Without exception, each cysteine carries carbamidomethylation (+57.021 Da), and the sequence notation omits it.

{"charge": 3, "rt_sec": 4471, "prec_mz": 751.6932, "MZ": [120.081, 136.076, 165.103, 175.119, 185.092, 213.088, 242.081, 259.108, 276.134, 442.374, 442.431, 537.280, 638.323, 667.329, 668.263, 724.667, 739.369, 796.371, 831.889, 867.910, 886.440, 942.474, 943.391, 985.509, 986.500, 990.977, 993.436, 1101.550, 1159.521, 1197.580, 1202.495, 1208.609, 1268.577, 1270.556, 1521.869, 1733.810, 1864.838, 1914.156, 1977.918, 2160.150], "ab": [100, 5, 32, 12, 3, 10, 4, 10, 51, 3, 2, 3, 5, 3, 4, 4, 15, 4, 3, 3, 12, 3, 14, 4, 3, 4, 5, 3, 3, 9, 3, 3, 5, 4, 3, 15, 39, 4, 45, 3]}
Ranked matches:
* FQIMAASGDIPDVFTTYAGAR, carrying a sodium ion in place of a proton (+21.982 Da) at an undetermined site (90%)
From protein: Multiple sugar transport system substrate-binding protein (HMPREF9195_01391, A0AA87NRL8)
Ion assignments:
120.081 → immonium F
136.076 → immonium Y
175.119 → y1
185.092 → internal-PD-CO
213.088 → internal-PD
259.108 → b2-NH3
276.134 → b2
537.280 → y5
638.323 → y6
739.369 → y7
796.371 → y15^2
831.889 → y16^2
886.440 → y8
943.391 → b9
985.509 → y9
1197.580 → y11
1268.577 → b12
1733.810 → y17
1864.838 → y18
1977.918 → y19

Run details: Sample conditions: material: cell pellet. Proteins were digested with trypsin. The instrument was Q Exactive.